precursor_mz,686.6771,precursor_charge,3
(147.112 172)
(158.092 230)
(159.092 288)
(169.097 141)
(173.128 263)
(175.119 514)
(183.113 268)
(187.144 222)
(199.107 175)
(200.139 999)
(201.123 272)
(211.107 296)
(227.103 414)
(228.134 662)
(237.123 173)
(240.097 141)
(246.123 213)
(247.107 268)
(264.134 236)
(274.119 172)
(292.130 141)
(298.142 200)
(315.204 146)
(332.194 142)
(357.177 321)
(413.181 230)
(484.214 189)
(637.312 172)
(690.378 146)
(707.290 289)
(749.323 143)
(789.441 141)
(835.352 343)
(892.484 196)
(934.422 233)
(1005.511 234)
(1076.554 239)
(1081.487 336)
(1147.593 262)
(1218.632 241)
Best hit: NLEPEWAAAASEVK[Carbamidomethyl]EQTK (55%); else NLEPEWAAAASEVKE[Carbamidomethyl]QTK (15%)
Annotation for the first candidate: y1 147.112, immonium W 159.092, a2 200.139, b2-NH3 211.107, b2 228.134, b3 357.177, int PEW 413.181, y5 690.378, y6 789.441, y8 1005.511, y9 1076.554, y10 1147.593, y11 1218.632

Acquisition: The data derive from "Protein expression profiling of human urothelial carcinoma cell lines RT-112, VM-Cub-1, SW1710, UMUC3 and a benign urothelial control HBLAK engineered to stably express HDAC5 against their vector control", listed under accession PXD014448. The sample originates from Homo sapiens. The sample: strain: HBLAK; material: cultured cells; genotype: empty vector control; health: benign urothelial; medium: CnT-Prime epithelial culture medium. Enzymatic digestion was performed using trypsin. MS2 spectra: HCD, acquired on Q Exactive.